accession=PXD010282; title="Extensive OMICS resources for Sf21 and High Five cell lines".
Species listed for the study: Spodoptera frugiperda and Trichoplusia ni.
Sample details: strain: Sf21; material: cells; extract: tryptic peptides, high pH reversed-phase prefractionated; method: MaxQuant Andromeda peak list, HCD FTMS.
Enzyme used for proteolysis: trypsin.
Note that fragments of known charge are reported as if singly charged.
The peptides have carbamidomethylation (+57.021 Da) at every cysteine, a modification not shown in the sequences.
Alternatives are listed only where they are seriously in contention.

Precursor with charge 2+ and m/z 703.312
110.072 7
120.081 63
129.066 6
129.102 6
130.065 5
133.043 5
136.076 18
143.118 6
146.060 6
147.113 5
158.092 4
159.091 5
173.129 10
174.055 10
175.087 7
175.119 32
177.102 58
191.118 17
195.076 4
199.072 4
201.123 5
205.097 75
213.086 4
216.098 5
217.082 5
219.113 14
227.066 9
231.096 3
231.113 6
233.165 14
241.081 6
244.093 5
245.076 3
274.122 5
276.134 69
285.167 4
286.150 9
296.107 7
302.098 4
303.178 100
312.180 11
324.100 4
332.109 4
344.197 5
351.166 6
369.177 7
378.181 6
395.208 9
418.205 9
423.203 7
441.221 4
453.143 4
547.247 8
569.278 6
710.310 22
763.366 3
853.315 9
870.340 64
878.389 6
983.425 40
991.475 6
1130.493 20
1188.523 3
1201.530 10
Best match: GFAFICYEDQR
Match confidence: 99%
Formula: C63H88N16O19S
Share of listed intensity explained: 79%
Cleavages seen: 9 of 10
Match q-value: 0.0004
From protein: RNA-binding motif protein, X-linked 2 (LOC118268465, A0A2H1VU74)
Residues: 76-86
Organism: Spodoptera frugiperda
Observed mass: 1404.609 Da
Peak annotations:
* 120.081 = Imm-F
* 133.043 = Imm-C(cam)
* 136.076 = Imm-Y
* 158.092 = y1-NH3
* 175.119 = y1
* 177.102 = a2
* 191.118 = internal FA-CO
* 205.097 = b2
* 216.098 = internal DQ-CO
* 217.082 = internal ED-CO
* 219.113 = internal FA
* 227.066 = internal ED-H2O
* 244.093 = internal DQ
* 245.076 = internal ED
* 274.122 = internal IC
* 276.134 = b3
* 285.167 = y2-H2O
* 286.150 = y2-NH3
* 296.107 = internal CY-CO
* 303.178 = y2
* 324.100 = internal CY
* 395.208 = a4
* 418.205 = y3
* 423.203 = b4
* 453.143 = internal CYE
* 547.247 = y4
* 710.310 = y5
* 853.315 = y6-NH3
* 870.340 = y6
* 983.425 = y7
* 1130.493 = y8
* 1201.530 = y9